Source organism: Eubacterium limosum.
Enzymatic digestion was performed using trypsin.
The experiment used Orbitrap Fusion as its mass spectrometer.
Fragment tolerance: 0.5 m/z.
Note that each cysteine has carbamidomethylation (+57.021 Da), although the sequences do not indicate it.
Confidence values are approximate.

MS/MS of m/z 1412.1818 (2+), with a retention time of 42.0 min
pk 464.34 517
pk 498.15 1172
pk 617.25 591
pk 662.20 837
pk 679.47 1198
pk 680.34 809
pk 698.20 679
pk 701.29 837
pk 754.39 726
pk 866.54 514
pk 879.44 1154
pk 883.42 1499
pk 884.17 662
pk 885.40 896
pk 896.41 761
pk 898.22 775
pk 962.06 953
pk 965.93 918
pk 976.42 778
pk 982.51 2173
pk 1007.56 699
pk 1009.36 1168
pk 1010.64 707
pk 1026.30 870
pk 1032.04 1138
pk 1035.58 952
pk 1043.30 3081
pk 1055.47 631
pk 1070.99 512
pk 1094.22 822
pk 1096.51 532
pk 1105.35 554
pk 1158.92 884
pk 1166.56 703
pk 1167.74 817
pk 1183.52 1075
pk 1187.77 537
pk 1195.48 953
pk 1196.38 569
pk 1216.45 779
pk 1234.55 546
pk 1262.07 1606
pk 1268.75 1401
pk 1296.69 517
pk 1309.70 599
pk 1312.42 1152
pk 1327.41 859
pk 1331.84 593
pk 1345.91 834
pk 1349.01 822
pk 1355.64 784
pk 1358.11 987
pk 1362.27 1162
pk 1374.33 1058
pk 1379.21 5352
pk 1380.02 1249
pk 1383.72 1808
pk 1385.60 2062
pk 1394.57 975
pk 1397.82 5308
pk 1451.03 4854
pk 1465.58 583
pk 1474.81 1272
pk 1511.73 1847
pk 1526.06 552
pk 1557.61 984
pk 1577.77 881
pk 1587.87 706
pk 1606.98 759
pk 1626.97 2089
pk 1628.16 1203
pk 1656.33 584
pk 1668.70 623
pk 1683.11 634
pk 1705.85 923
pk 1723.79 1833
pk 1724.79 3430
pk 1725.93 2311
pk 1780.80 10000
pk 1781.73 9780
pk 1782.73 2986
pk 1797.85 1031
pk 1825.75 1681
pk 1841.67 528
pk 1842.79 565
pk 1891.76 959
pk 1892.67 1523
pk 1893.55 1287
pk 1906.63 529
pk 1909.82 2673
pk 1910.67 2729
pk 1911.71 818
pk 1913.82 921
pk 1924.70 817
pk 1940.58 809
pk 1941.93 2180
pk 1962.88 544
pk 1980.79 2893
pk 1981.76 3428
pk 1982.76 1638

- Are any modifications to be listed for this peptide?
  No, nothing to report.

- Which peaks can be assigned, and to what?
  b5-NH3: 498.15
b7-NH3: 698.20
y6: 754.39
y7: 883.42
b9-H2O: 896.41
y8: 982.51
b10: 1043.30
y19++: 1055.47
y10: 1166.56
y23++: 1262.07
b13: 1312.42
y25++: 1355.64
y13: 1511.73
y15: 1723.79
y16: 1780.80
y16 isotope: 1781.73
b18: 1841.67
b18 isotope: 1842.79
y17: 1909.82
y17 isotope: 1910.67
y18-H2O: 1962.88
y18: 1980.79
y18 isotope: 1981.76

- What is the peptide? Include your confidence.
  NGETITVQAEGPDEDTAIVELEAFFK (99%)

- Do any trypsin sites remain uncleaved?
  None were missed.